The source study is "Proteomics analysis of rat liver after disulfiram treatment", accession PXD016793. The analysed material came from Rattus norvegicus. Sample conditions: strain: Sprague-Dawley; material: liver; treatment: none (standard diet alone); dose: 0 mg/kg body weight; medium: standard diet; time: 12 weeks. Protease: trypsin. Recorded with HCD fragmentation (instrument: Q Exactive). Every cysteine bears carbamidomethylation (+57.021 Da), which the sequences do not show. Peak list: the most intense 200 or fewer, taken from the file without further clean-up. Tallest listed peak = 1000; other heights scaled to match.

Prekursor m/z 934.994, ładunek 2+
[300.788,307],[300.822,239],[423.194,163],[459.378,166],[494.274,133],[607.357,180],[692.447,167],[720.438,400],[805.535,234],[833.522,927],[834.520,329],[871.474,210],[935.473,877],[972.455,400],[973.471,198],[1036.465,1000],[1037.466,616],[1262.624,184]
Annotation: y3 = 423.19, y9 = 1036.47, y11 = 1262.62, b4 = 494.27, b5 = 607.36, b6 = 720.44, b7 = 833.52, a6 = 692.45, a7 = 805.54, b7+i = 834.52, y9+i = 1037.47
Call: LKDHLLIPVSNSEM(ox)EK, 90%
Chemical formula: C81H137N21O27S; Matched intensity: 64%; Cleavages seen: 5 of 15; Protein: N(G),N(G)-dimethylarginine dimethylaminohydrolase 1 (Ddah1, O08557); Position in protein: 252-267; Precursor neutral mass: 1867.973 Da; Stretches of unproven order: L1-H4, P8-E13, M14-K16